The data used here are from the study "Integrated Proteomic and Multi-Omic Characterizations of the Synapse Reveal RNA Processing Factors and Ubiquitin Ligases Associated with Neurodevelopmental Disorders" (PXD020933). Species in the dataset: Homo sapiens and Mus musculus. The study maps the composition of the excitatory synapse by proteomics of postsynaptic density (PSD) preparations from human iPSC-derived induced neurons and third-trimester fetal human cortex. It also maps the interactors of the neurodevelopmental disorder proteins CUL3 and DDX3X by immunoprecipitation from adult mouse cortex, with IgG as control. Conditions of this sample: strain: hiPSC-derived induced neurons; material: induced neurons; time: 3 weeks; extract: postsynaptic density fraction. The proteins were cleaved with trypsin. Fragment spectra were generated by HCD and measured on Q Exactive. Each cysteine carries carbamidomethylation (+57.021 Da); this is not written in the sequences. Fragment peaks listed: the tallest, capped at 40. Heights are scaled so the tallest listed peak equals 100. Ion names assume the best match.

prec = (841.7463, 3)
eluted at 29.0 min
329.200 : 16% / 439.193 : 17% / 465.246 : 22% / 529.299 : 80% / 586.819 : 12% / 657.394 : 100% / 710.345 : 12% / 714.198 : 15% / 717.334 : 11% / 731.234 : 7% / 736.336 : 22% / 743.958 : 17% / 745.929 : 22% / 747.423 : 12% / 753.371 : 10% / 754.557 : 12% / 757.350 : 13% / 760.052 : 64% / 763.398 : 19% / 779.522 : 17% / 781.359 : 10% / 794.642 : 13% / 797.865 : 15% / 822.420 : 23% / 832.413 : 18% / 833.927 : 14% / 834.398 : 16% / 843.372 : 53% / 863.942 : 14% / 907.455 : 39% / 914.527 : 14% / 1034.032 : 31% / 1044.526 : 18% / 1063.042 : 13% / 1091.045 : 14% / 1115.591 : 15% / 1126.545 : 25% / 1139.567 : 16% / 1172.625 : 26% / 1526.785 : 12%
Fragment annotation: 657.394 y6 | 329.200 y6²⁺ | 914.527 y9 +SGL | 1115.591 y12 +GGS | 1172.625 y13 +G | 586.819 y13²⁺ | 763.398 y18²⁺ | 863.942 y21²⁺ +GGS | 907.455 y22²⁺ +S | 1034.032 y25²⁺ +PGV | 1091.045 y27²⁺ +GG | 1139.567 y28²⁺ +P | 760.052 y28³⁺ | 710.345 b9 | 439.193 b6-H2O | 465.246 internal PGGPGV
Best match: TGSPGGPGVSGGSPAGGAGGGSSGLPPSTKK (probable)
Modifications: none
Calculated mass: 2522.2361 Da
Error: -7.5 ppm
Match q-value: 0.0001
From protein: Cytoplasmic dynein 1 light intermediate chain 1 (DYNC1LI1, Q9Y6G9)
Residues: 456-486
Species: Homo sapiens
Observed mass: 2522.217 Da